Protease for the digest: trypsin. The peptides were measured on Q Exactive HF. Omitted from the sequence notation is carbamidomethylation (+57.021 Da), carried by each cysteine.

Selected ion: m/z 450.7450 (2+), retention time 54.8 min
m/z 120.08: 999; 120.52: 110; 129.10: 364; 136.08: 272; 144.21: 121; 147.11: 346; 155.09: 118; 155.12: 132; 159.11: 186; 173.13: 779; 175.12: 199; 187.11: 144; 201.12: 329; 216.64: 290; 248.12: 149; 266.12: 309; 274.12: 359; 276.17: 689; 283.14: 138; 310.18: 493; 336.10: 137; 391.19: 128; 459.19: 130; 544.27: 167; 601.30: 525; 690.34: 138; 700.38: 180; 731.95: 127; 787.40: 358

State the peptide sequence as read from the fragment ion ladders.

Taking the precursor at m/z 450.7450 with its charge of 2+, we get a neutral mass of 899.475 Da.

Here is the y series, read from the C-terminus and starting from water plus a proton (19.018):
y1 147.11: +128.09 = K
y2 310.18: +163.07 = Y
y4 544.27: +234.09 = a mass that would fit A + Y, or F + S
y5 601.30: +57.03 = G
y6 700.38: +99.08 = V
y7 787.40: +87.02 = S
Last y ion to MH+: 113.08 = L/I

That gives LSVG[234.09 Da]YK; these steps do not settle the rest. L stands for leucine or isoleucine, which have the same mass.

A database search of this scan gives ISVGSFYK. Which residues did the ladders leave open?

234.09 = SF (calculated 234.100)
Peptide mass: 899.475 Da (calculated).

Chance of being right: 0.99
Explained peaks:
immonium F	120.08
a2	173.13
y5	601.30
y2	310.18
y1-18	129.10
y7	787.40
y1	147.11
b2	201.12
immonium Y	136.08
internal-SV-28	159.11
y6	700.38
y4	544.27
internal-SV	187.11